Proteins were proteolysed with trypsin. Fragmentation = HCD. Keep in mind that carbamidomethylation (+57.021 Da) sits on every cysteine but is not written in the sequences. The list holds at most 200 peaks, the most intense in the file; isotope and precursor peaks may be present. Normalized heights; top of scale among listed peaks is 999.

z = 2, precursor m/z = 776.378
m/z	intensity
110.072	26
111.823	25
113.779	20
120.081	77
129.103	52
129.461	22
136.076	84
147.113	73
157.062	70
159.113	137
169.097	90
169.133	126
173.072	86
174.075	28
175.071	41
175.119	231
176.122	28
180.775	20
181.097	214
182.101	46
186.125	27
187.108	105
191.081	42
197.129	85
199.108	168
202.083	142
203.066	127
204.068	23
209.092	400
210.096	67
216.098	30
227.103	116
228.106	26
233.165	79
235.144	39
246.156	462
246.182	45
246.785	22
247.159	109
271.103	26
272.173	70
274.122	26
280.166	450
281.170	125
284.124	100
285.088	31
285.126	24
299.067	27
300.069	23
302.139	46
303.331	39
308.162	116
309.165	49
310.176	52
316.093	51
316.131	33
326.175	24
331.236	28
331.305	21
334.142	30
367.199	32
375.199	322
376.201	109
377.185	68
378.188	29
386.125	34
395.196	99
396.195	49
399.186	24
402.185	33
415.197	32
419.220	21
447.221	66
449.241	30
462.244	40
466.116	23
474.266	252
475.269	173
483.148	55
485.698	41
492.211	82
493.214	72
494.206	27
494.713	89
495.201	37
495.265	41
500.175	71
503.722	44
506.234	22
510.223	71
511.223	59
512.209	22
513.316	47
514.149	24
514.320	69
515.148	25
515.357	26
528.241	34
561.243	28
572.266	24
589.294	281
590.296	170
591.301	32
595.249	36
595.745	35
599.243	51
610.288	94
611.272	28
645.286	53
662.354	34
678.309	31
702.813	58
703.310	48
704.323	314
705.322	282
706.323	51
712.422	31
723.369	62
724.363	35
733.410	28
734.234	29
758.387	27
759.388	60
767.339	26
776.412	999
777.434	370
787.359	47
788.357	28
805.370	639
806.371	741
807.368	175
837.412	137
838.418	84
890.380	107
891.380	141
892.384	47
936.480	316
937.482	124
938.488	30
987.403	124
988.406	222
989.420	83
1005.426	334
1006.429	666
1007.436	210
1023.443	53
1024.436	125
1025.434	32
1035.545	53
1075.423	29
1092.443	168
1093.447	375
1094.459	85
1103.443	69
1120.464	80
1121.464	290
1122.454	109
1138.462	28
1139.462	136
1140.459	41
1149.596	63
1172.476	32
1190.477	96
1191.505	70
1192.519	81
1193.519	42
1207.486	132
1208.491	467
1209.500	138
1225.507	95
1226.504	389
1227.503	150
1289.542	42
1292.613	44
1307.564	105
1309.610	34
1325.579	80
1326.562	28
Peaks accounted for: 147.113 (y1), 310.176 (y2), 495.265 (y4), 610.288 (y5), 723.369 (y6), 837.412 (y7), 936.480 (y8), 1035.545 (y9), 1149.596 (y10), 202.083 (b2), 129.103 (y1-H2O), 271.103 (b3-H2O), 386.125 (b4-NH3), 500.175 (b5-NH3), 599.243 (b6-NH3), 136.076 (imm(Y)), 838.418 (y7 iso1), 937.482 (y8 iso1), 938.488 (y8 iso2)
Proposed peptides:
#1 SNSNNVVNIDNAYK (high, 90%)
Calculated monoisotopic mass: 1550.7325 Da; Explained intensity: 8%; Neutral mass: 1550.741 Da